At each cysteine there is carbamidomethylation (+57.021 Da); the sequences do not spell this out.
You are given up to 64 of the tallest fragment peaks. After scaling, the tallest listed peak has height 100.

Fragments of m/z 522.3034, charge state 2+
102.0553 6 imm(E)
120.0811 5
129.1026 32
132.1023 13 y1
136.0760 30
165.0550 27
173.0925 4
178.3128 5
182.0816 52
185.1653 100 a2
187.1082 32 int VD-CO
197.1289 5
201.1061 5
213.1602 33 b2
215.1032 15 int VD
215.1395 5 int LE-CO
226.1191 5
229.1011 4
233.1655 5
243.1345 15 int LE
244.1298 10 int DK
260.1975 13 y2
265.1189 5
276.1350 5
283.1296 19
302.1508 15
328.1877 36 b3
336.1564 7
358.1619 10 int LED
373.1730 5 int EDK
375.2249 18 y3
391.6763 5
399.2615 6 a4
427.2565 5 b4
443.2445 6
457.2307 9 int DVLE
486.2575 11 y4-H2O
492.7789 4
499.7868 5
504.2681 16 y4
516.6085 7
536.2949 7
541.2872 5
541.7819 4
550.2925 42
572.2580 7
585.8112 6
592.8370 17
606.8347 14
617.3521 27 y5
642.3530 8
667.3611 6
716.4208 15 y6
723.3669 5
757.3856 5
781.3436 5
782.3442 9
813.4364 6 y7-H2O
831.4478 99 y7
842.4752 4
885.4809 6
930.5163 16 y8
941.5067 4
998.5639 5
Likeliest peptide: LVDVLEDKL - 50%; else LVDVIEDKL - 50%
Mass alone cannot separate the I and L versions.
Observed mass: 1042.592 Da

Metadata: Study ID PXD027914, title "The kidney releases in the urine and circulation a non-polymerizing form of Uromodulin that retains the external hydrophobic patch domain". The sample was sourced from Homo sapiens. Sample conditions: method: Orbitrap Fusion Lumos, chymotrypsin digest, EThcD. Cleaved with chymotrypsin. Fragmentation: HCD.